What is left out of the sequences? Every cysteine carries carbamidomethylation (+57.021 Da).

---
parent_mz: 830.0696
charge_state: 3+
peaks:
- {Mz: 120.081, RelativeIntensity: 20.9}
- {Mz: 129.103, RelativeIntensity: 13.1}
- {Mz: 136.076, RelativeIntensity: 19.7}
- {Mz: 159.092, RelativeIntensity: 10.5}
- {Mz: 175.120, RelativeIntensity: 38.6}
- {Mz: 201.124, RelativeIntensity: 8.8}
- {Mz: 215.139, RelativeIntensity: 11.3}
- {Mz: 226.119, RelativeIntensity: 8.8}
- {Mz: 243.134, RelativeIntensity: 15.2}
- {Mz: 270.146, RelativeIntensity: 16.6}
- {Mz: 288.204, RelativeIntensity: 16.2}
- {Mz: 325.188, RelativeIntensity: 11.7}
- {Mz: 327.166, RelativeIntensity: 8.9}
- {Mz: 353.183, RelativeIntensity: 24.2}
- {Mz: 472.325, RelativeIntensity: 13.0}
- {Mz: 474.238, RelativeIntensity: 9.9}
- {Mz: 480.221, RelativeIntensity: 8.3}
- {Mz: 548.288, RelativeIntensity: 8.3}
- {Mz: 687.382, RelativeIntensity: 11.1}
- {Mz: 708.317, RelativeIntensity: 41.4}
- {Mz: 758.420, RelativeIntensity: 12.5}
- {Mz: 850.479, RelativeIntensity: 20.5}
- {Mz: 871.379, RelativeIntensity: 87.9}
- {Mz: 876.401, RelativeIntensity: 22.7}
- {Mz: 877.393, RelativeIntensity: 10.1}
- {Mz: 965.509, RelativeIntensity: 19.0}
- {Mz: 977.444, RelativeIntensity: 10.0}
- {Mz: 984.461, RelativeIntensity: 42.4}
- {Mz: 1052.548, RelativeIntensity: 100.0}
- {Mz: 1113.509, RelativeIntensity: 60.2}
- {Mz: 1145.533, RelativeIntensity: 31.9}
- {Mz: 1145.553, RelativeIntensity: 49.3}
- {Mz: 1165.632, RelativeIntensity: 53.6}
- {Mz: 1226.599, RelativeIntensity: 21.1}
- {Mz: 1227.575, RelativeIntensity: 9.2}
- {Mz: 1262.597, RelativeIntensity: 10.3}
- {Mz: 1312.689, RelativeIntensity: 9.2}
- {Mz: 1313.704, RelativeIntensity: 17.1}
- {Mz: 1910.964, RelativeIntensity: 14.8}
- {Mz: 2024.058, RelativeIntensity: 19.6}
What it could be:
* KDTDESTVTVSVLEIYCEMIR - near certain
Elemental formula: C105H174N26O39S2 | Theoretical neutral mass: 2487.1873 Da | Precursor error: -0.1 ppm | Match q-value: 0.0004 | Taxon: Trypanosoma brucei | Measured neutral mass: 2487.187 Da | Residues the ladder does not order: K1-V8, V10-V12, E18-M19
Interpreted peaks: y6 871.379, y8 1113.509, y7 984.461, y5 708.317, y1 175.120, b11-H2O 1145.533, b8 876.401, y9 1226.599, Y immonium 136.076, y2 288.204, int(LE) 243.134, int(LE-CO) 215.139, b12 1262.597, b9 977.444, b3-H2O 327.166, b2-H2O 226.119, int(TV) 201.124, y4 548.288, b9-H2O++ 480.221

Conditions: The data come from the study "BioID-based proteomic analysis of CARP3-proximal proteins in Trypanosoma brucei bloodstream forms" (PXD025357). The sample is from Trypanosoma brucei. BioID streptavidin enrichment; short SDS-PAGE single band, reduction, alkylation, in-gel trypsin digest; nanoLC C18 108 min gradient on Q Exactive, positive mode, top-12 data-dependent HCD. Conditions of this sample: material: cells; time: bloodstream form. Enzyme used for proteolysis: trypsin. Mass spectrometer used: Q Exactive. The software merged each recognised isotope cluster into one peak at charge 1.